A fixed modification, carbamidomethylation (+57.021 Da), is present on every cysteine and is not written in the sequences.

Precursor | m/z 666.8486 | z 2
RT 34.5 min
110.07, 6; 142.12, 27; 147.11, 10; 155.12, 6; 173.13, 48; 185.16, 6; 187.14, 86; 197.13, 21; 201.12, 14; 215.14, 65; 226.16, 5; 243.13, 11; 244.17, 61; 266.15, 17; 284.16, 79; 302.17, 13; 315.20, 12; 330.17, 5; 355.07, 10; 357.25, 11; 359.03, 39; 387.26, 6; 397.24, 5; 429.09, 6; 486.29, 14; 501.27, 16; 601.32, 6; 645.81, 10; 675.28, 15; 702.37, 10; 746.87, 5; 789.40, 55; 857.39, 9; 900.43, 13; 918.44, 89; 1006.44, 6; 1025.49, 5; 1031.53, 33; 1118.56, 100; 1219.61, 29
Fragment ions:
147.11,y1
244.17,y2
357.25,y3
486.29,y4
601.32,y5
702.37,y6
789.40,y7
918.44,y8
1031.53,y9
1118.56,y10
1219.61,y11
215.14,b2
302.17,b3
226.16,y2-H2O
900.43,y8-H2O
197.13,b2-H2O
284.16,b3-H2O
397.24,b4-H2O
187.14,a2
173.13,internal SI-CO
201.12,internal SI
243.13,internal IE
330.17,internal SIE
Sequence: ITSIESTDELPK
Match confidence: 99%
Close rivals: n/a
PTMs: none | Elemental formula: C57H97N13O23 | Theoretical neutral mass: 1331.6820 Da | Precursor mass error: +0.5 ppm | Explained intensity: 80% | Backbone bonds with an ion: 11 of 11 | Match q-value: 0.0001 | Protein match: Transcription-repair-coupling factor (mfd, Q55750) | Protein positions: 1071-1082 | Order not shown by the fragments: none

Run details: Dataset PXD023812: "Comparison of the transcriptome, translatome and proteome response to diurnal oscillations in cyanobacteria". Organism: Synechocystis sp. PCC 6803 substr. GT-I. Sample details: strain: PCC 6803 substrain GT-I; material: cells; medium: BG-11; setting: turbidostat photobioreactor, artificial day-night light regime, 7% CO2. Protease used: trypsin. Setup: Q Exactive HF, HCD.